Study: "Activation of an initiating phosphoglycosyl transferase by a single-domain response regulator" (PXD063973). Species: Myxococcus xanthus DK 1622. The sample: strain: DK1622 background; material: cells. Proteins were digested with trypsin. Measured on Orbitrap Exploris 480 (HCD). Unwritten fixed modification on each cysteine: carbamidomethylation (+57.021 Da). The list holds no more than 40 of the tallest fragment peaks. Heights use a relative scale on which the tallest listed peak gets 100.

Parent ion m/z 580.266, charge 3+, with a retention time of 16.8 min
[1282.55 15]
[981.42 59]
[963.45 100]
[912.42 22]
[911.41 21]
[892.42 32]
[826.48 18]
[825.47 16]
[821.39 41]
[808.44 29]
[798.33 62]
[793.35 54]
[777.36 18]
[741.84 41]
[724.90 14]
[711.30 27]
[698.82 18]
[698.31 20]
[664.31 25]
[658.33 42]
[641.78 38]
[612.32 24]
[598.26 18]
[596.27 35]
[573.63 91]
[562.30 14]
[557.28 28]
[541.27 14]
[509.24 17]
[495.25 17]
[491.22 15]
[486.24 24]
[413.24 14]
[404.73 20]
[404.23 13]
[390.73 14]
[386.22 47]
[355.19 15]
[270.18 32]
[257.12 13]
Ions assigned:
486.24 y4
557.28 y5 +A
658.33 y6 +T
821.39 y7 +Y
981.42 y8 +C
491.22 y8++
598.26 y10++ +DV
1282.55 y11 +S
641.78 y11++
698.31 y12++ +L
741.84 y13++ +S
777.36 y14++ +A
257.12 b4
ID: GGAASLSDVCYTASSHR
How sure: 0.99
Backbone bonds with an ion: 10 of 16
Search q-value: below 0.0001
From protein: Polyketide synthase (MXAN_4527, Q1D3S8)
Position in protein: 497-513
Neutral mass: 1737.776 Da